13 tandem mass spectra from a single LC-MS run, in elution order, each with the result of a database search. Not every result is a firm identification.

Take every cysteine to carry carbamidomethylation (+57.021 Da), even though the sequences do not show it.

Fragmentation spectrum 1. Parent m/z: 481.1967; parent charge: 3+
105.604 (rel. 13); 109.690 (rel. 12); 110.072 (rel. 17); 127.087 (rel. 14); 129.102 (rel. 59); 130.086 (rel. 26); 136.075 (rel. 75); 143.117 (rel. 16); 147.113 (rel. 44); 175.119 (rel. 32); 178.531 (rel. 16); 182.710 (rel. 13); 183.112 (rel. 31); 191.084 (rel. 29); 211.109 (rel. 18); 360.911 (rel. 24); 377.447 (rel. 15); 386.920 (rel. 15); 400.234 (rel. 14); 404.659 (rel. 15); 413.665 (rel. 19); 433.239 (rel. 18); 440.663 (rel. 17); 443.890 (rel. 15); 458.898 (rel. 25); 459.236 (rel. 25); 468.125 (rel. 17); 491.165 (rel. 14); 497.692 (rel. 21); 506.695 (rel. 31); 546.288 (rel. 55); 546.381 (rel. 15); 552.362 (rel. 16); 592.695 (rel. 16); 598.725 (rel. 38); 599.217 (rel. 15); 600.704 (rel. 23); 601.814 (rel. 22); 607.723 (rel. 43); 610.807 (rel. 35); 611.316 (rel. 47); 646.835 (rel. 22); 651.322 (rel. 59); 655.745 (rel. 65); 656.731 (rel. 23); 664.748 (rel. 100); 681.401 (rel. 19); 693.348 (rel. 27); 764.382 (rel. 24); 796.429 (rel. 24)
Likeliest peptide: INSDGEPEEGAASK, carrying a calcium ion in place of two protons (+37.947 Da) at an undetermined site
Estimated probability: 0.40
Also possible: -
Fragment assignments: 664.748 -> y13 2+; 655.745 -> y13-H2O 2+; 129.102 -> y1-H2O; 147.113 -> y1; 607.723 -> y12 2+; 598.725 -> y12-H2O 2+; 506.695 -> y10 2+; 130.086 -> y1-NH3; 497.692 -> y10-H2O 2+; 413.665 -> y8 2+; 211.109 -> b2-NH3; 433.239 -> y5; 599.217 -> y12-NH3 2+; 404.659 -> y8-H2O 2+

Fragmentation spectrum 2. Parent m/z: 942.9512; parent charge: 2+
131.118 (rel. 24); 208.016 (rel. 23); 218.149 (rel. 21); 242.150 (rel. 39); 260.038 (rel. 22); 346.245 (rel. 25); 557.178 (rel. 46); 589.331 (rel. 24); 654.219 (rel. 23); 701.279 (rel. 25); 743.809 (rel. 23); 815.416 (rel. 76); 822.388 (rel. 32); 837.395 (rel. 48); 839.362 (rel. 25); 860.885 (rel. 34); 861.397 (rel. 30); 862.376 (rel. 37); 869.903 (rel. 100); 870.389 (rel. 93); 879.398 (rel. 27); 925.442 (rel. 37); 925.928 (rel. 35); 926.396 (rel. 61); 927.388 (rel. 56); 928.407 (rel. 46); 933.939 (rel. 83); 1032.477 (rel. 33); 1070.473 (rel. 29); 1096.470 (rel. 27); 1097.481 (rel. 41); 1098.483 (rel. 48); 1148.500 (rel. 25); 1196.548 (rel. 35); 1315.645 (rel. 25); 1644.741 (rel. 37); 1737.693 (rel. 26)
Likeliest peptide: LQSGSGFEELPENEKAK + a sodium ion in place of a proton (+21.982 Da) (site open)
Estimated probability: 0.40
Also possible: -
Fragment assignments: 869.903 -> b16 2+; 933.939 -> parent-H2O 2+; 815.416 -> y7; 242.150 -> b2; 860.885 -> b16-H2O 2+; 822.388 -> y15 2+; 861.397 -> b16-NH3 2+; 1070.473 -> b10; 346.245 -> y3; 589.331 -> y5; 218.149 -> y2

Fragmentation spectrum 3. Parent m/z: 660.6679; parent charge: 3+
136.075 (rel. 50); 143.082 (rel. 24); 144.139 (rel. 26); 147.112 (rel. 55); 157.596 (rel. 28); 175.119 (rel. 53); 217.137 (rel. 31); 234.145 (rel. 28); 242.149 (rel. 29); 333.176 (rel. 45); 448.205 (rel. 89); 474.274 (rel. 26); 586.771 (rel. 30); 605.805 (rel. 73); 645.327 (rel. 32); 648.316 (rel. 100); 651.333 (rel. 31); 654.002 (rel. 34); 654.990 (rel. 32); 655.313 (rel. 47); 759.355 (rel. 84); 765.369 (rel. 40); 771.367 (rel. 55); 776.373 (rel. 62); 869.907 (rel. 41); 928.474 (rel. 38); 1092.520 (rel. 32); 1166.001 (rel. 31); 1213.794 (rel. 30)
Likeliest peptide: AAVSGLKEGDYIQSIN(deam)GEK
Estimated probability: 0.90
Also possible: -
Mods: deamidation on N16; Stretches of unproven order: S4-D10, Y11-I12, S14-I15, G17-E18
Fragment assignments: 648.316 -> y6; 448.205 -> y4; 759.355 -> y7-NH3; 776.373 -> y7; 147.112 -> y1; 136.075 -> Imm-Y; 333.176 -> y3; 928.474 -> b10; 654.990 -> parent-NH3 3+; 242.149 -> b3; 143.082 -> b2

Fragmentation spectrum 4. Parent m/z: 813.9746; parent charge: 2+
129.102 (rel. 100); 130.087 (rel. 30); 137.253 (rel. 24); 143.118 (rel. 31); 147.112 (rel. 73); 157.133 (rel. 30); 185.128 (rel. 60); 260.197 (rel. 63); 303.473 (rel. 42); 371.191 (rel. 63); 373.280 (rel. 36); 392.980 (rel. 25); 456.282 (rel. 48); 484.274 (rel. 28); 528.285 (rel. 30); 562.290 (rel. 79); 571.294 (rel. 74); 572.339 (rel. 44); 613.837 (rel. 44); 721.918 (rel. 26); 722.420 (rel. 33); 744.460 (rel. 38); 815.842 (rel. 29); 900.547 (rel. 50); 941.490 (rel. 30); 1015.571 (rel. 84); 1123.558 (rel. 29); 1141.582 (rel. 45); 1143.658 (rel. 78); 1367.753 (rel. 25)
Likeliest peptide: LAEGIKN(deam)GVGNSILIK
Estimated probability: 0.99
Also possible: -
Mods: deamidation on N7; Stretches of unproven order: L1-A2, E3-G4, G8-V9, G10-S12
Fragment assignments: 129.102 -> y1-H2O; 1015.571 -> y10; 562.290 -> b12-H2O 2+; 571.294 -> b12 2+; 147.112 -> y1; 371.191 -> b4; 260.197 -> y2; 185.128 -> b2; 900.547 -> y9; 456.282 -> a5; 1141.582 -> b12; 572.339 -> y11 2+; 744.460 -> y7; 373.280 -> y3; 722.420 -> y14 2+ 13C; 157.133 -> a2; 130.087 -> y1-NH3; 484.274 -> b5; 721.918 -> y14 2+; 1367.753 -> b14

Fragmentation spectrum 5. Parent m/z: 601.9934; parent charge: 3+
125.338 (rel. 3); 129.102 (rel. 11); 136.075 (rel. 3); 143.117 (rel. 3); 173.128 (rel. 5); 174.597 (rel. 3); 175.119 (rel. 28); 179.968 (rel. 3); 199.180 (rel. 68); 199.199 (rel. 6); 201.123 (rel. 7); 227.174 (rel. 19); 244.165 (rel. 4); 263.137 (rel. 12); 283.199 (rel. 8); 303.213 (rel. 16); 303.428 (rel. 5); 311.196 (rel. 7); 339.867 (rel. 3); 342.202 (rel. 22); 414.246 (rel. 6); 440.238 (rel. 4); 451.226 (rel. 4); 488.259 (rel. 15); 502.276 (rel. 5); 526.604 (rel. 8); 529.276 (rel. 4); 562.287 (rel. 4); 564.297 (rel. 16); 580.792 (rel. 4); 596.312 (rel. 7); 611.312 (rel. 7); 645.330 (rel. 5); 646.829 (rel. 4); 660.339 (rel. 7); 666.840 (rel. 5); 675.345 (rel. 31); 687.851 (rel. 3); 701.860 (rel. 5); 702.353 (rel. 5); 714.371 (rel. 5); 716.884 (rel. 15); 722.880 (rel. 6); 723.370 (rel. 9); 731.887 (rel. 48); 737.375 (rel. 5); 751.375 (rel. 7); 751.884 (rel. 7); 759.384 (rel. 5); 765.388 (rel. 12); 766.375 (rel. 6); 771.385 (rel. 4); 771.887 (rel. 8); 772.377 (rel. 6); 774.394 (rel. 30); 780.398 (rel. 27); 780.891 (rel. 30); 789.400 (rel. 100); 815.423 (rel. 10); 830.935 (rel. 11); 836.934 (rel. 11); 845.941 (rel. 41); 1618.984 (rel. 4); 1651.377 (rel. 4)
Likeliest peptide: LLDLGAPSIIVQNEKR + a calcium ion in place of two protons (+37.947 Da) (site open)
Estimated probability: 0.90
Also possible: -
Fragment assignments: 789.400 -> y14 2+; 199.180 -> a2; 731.887 -> y13 2+; 845.941 -> y15 2+; 675.345 -> y12 2+; 780.891 -> y14-NH3 2+; 175.119 -> y1; 780.398 -> y14-H2O 2+; 342.202 -> b3; 227.174 -> b2; 303.213 -> y2; 564.297 -> y15 3+; 488.259 -> y13 3+; 836.934 -> y15-H2O 2+; 815.423 -> b15 2+; 723.370 -> y13-NH3 2+; 526.604 -> y14 3+; 201.123 -> int(SI); 596.312 -> parent-NH3 3+; 611.312 -> y10 2+; 722.880 -> y13-H2O 2+; 173.128 -> int(SI-CO); 646.829 -> y11 2+

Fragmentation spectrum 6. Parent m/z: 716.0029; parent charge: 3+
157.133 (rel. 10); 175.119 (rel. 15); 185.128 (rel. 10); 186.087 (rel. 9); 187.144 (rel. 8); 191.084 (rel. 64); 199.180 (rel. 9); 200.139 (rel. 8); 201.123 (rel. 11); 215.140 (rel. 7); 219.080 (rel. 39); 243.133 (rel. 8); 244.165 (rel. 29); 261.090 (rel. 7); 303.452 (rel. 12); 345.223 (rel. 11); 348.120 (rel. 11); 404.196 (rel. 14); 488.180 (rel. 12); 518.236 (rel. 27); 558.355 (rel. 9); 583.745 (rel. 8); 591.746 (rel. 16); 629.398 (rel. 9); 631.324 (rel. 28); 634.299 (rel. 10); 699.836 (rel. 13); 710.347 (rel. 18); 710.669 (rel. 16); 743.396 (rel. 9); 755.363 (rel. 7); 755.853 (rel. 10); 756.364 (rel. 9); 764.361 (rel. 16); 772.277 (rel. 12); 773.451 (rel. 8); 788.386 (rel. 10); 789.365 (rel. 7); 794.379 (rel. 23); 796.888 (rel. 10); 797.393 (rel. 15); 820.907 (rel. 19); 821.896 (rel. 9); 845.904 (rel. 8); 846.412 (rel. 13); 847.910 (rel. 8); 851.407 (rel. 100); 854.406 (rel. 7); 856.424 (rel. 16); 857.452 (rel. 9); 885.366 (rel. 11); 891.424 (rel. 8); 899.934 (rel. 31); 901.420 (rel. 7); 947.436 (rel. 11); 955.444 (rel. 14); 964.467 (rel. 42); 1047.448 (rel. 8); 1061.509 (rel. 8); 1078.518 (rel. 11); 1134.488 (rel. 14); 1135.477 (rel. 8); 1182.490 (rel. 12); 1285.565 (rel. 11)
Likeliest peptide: SMESAIEIGQNLGYINCPK + a sodium ion in place of a proton (+21.982 Da) (site open)
Estimated probability: 0.90
Also possible: -
Fragment assignments: 851.407 -> y7; 191.084 -> a2; 964.467 -> y17 2+; 219.080 -> b2; 899.934 -> y16 2+; 244.165 -> y2; 631.324 -> y5; 518.236 -> y4; 794.379 -> y6; 820.907 -> y14 2+; 856.424 -> y15 2+; 764.361 -> y13 2+; 404.196 -> y3; 955.444 -> y17-H2O 2+; 488.180 -> b5-H2O; 1182.490 -> b11; 348.120 -> b3; 1078.518 -> y9; 185.128 -> int(AI); 755.853 -> y13-NH3 2+; 157.133 -> int(AI-CO); 186.087 -> int(GQ); 891.424 -> y16-NH3 2+; 1061.509 -> y9-NH3; 847.910 -> y15-NH3 2+; 261.090 -> int(ME); 755.363 -> y13-H2O 2+

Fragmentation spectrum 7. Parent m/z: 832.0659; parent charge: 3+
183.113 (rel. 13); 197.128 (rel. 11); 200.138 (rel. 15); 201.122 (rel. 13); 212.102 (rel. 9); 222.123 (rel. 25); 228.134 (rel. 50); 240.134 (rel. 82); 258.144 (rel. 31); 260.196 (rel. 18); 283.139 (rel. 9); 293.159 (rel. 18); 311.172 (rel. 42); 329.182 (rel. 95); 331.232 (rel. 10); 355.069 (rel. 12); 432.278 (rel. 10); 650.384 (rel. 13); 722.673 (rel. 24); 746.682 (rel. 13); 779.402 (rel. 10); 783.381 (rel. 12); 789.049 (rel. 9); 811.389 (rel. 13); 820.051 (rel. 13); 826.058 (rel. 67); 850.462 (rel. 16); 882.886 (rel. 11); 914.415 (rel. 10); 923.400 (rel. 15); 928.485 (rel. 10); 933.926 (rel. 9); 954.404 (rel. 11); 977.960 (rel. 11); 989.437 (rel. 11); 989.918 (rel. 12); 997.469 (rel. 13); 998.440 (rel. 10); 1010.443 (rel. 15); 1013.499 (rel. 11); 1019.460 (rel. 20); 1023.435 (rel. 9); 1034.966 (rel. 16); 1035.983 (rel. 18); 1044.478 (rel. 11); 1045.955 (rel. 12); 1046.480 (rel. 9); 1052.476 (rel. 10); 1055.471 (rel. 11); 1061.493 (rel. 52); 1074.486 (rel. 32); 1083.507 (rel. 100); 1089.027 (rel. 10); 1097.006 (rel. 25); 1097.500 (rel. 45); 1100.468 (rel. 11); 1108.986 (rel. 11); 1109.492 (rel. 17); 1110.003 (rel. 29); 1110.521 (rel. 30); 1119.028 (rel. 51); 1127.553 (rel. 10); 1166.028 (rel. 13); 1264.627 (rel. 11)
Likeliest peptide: EKAPNATVLEFENYAEAFTALK with a calcium ion in place of two protons (+37.947 Da) (unlocalised)
Estimated probability: 0.40
Also possible: -
Fragment assignments: 1083.507 -> y19 2+; 329.182 -> b3; 240.134 -> b2-H2O; 826.058 -> parent-H2O 3+; 1119.028 -> y20 2+; 311.172 -> b3-H2O; 1074.486 -> b10-NH3; 258.144 -> b2; 1110.521 -> y20-NH3 2+; 1110.003 -> y20-H2O 2+; 722.673 -> y19 3+; 260.196 -> y2; 1109.492 -> b20-NH3 2+; 1034.966 -> y18 2+; 850.462 -> y8; 200.138 -> int(KA); 183.113 -> int(TV-H2O); 650.384 -> y6; 1166.028 -> b21-NH3 2+; 201.122 -> int(TV); 1108.986 -> b20-H2O 2+; 977.960 -> y17 2+; 331.232 -> y3; 1127.553 -> y10; 432.278 -> y4; 283.139 -> int(APN); 1023.435 -> b18-NH3 2+; 212.102 -> int(PN); 933.926 -> y16-NH3 2+; 789.049 -> y21 3+

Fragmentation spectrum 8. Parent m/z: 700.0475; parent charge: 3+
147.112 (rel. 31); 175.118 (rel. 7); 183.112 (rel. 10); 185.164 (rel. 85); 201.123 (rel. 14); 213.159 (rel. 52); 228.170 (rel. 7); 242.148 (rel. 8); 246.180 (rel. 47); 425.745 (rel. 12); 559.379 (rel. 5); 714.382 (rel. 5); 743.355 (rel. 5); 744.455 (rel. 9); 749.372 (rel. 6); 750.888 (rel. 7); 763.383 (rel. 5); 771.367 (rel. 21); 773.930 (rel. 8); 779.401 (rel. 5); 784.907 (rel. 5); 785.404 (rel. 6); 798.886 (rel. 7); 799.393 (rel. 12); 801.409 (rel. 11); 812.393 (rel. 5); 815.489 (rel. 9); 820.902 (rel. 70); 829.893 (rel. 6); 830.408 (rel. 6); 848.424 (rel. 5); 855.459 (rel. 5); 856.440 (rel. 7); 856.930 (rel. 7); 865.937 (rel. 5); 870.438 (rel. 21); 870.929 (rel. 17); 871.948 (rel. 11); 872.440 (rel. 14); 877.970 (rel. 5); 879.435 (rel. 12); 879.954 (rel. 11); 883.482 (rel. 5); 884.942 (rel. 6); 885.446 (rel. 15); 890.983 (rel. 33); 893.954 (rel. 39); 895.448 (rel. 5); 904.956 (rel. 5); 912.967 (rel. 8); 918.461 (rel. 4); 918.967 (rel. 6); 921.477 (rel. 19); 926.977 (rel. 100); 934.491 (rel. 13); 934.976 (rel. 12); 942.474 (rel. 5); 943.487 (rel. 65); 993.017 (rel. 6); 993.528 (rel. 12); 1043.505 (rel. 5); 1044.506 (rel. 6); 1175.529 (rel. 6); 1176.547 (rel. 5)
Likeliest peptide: none found

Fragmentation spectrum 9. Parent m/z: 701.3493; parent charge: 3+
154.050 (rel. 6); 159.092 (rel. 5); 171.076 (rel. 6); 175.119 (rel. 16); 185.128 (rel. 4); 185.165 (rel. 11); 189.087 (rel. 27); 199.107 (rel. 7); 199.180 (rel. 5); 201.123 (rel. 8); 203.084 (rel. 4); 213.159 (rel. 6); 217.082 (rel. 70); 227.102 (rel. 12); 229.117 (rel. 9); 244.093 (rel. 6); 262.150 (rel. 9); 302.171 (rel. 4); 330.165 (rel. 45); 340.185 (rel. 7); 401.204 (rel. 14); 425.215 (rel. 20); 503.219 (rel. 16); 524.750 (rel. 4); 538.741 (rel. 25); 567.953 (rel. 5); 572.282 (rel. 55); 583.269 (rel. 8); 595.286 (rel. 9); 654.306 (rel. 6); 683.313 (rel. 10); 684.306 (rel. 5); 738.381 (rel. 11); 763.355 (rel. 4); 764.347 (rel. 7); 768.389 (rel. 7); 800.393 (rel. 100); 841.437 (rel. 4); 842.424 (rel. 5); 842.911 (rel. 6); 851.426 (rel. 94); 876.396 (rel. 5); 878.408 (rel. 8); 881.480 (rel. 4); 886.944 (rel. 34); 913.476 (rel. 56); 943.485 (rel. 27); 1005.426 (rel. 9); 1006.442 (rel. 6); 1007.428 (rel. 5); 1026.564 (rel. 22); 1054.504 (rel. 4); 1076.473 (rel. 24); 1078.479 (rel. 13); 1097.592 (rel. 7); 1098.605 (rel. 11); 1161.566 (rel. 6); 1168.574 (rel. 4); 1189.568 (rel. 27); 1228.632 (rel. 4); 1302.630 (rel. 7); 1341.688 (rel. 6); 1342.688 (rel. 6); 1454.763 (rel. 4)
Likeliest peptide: SELAPEINEALIVEFYSR, carrying a sodium ion in place of a proton (+21.982 Da) at an undetermined site
Estimated probability: 0.90
Also possible: -
Fragment assignments: 800.393 -> y6; 851.426 -> y14 2+; 217.082 -> b2; 913.476 -> y7; 572.282 -> y4; 330.165 -> b3; 886.944 -> y15 2+; 189.087 -> a2; 943.485 -> y16 2+; 1189.568 -> b11; 1026.564 -> y8; 425.215 -> y3; 175.119 -> y1; 401.204 -> b4; 185.165 -> int(IV-CO); 683.313 -> y5-H2O; 262.150 -> y2; 229.117 -> int(VE); 201.123 -> int(VE-CO); 1097.592 -> y9; 842.911 -> y14-NH3 2+; 213.159 -> int(IV); 244.093 -> int(NE); 842.424 -> y14-H2O 2+; 185.128 -> int(LA); 302.171 -> a3

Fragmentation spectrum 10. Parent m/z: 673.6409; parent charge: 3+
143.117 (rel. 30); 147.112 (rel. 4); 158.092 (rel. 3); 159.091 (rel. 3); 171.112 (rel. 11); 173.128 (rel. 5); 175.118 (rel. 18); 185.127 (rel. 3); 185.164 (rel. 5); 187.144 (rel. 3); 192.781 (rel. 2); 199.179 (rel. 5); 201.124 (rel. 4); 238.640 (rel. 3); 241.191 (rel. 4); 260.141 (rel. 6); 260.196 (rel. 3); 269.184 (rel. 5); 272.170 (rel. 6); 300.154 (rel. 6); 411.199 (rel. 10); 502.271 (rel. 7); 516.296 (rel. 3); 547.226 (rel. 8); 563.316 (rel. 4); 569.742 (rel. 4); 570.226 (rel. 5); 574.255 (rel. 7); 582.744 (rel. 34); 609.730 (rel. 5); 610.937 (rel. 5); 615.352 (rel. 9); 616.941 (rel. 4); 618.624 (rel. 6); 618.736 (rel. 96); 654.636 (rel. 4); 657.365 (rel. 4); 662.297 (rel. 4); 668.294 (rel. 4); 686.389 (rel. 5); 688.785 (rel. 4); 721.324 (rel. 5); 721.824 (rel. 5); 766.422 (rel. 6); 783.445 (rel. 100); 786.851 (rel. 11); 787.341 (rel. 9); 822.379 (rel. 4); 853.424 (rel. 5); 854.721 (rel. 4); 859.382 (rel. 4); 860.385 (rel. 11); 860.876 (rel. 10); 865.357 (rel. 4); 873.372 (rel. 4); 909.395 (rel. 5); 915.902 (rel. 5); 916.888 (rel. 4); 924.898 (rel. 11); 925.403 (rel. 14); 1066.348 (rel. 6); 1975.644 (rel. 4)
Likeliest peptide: GLEFMGVYWDPALNNVR with a calcium ion in place of two protons (+37.947 Da) (unlocalised)
Estimated probability: 0.90
Also possible: -
Fragment assignments: 783.445 -> y7; 143.117 -> a2; 175.118 -> y1; 925.403 -> y15 2+ 13C; 860.385 -> y14 2+; 171.112 -> b2; 786.851 -> y13 2+; 924.898 -> y15 2+; 615.352 -> y5; 502.271 -> y4; 300.154 -> b3; 766.422 -> y7-NH3; 686.389 -> y6; 915.902 -> y15-H2O 2+; 721.824 -> y12 2+ 13C; 721.324 -> y12 2+; 616.941 -> y15 3+; 654.636 -> y16 3+; 185.127 -> int(AL); 159.091 -> Imm-W; 158.092 -> y1-NH3

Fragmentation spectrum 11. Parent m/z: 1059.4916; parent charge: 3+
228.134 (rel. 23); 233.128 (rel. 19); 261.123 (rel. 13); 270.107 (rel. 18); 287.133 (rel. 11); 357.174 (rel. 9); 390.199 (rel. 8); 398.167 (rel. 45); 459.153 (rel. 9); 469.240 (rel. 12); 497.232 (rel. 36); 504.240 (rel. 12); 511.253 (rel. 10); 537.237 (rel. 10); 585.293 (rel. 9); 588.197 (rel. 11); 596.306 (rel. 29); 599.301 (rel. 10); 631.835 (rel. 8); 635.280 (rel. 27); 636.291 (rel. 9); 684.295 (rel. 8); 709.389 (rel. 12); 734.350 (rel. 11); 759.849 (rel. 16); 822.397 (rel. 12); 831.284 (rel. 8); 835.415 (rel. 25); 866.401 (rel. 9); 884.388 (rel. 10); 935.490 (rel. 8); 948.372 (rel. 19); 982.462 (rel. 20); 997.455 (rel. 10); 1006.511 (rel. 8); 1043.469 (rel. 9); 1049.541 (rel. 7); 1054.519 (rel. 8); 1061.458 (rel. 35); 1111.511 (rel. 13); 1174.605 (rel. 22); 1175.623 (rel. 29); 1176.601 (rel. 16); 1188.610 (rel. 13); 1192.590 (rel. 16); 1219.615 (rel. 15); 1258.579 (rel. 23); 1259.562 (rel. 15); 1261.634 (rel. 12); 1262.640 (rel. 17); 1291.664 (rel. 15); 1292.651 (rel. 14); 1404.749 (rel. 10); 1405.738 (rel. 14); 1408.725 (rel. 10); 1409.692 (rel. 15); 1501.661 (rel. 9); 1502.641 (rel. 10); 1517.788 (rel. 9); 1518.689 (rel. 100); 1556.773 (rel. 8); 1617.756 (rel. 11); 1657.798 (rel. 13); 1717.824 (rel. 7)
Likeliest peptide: EEAM(ox)EWGVLPGDQVVPYFEFTVMNNEK with an M+2 precursor
Estimated probability: 0.90
Also possible: -
Mods: oxidation on M4; Stretches of unproven order: E1-V8, P10-V14, P16-Y17, F20-T21, N25-K27
Fragment assignments: 1518.689 -> y12; 398.167 -> int(PGDQ); 497.232 -> int(PGDQV); 1061.458 -> b9; 596.306 -> int(PGDQVV); 635.280 -> y5; 1258.579 -> y10; 982.462 -> y8; 948.372 -> b8; 270.107 -> int(PGD); 759.849 -> y12 2+; 1111.511 -> y9; 504.240 -> y4; 734.350 -> y6; 1617.756 -> y13; 588.197 -> b5-H2O; 537.237 -> int(PYFE); 997.455 -> b9-CH4SO; 1501.661 -> y12-NH3; 459.153 -> b4-H2O; 390.199 -> y3

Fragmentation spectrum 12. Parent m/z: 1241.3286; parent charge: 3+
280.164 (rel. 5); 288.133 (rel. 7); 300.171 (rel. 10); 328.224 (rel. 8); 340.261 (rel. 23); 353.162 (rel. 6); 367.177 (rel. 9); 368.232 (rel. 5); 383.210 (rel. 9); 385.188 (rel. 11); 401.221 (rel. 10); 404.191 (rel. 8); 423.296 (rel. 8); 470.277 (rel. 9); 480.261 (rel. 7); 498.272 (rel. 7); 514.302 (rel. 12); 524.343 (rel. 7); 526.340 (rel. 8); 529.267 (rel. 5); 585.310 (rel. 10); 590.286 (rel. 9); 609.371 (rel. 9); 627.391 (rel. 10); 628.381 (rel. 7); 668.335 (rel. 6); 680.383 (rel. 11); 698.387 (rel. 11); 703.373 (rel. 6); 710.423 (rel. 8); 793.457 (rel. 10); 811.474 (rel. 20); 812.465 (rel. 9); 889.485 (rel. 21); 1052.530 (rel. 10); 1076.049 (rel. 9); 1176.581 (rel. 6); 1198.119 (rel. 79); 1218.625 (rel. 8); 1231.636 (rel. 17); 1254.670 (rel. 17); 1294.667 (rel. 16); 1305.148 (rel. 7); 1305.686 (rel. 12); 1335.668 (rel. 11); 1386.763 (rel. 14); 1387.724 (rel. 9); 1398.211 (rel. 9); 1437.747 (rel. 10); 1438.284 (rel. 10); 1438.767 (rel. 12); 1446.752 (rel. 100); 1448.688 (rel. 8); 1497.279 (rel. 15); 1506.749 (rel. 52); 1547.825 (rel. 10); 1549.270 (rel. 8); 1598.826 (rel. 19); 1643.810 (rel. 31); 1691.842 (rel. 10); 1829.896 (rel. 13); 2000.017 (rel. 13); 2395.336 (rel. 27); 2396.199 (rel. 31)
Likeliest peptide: IIIWTTTPWTIPANLGISVHPDLEYSVISVGGDR with an M+1 precursor
Estimated probability: 0.99
Also possible: -
Mods: none; Stretches of unproven order: P8-T10, P12-L15, G16-I17, S18-V19, P21-D22, L23-E24, S26-V27, S29-V30, G31-R34
Fragment assignments: 1446.752 -> y27 2+; 1198.119 -> y23 2+; 1506.749 -> y14; 1643.810 -> y15; 340.261 -> b3; 889.485 -> y9; 811.474 -> b7-H2O; 1254.670 -> y24 2+; 1294.667 -> y12; 1497.279 -> y28 2+; 2000.017 -> y19; 1829.896 -> y17; 514.302 -> int(IIWT); 385.188 -> int(TPW); 627.391 -> b5; 401.221 -> int(IWT); 1052.530 -> y10; 1437.747 -> y27-H2O 2+; 300.171 -> int(IW); 609.371 -> b5-H2O; 590.286 -> y6; 367.177 -> int(TPW-H2O); 383.210 -> int(IWT-H2O); 526.340 -> b4; 710.423 -> b6-H2O; 404.191 -> y4; 498.272 -> int(PWTI); 288.133 -> int(WT); 703.373 -> y7

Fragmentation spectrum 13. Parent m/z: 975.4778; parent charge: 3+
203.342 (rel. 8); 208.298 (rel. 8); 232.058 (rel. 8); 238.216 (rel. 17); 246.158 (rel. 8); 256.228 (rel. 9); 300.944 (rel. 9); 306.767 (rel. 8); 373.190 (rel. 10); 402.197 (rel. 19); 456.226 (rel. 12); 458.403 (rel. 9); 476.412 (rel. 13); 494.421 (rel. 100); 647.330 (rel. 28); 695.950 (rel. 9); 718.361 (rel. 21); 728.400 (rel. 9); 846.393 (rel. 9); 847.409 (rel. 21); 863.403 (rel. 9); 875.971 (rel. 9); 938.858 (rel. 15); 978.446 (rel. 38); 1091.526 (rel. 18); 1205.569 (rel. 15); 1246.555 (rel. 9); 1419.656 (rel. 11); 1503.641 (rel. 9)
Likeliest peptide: IVCTIGPASESIEM(ox)LTNLMEAGMNVAR with an M+1 precursor
Estimated probability: 0.90
Also possible: -
Mods: oxidation on M14; Stretches of unproven order: I1-C3, T4-T16, G22-V25, A26-R27
Fragment assignments: 978.446 -> y9; 647.330 -> y6; 847.409 -> y8; 718.361 -> y7; 1091.526 -> y10; 1205.569 -> y11; 456.226 -> b4-H2O; 373.190 -> b3; 246.158 -> y2

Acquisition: Organism of origin: Bacillus atrophaeus ATCC 9372. Protein digestion was performed with trypsin. The mass spectrometer used for acquisition was Q Exactive HF.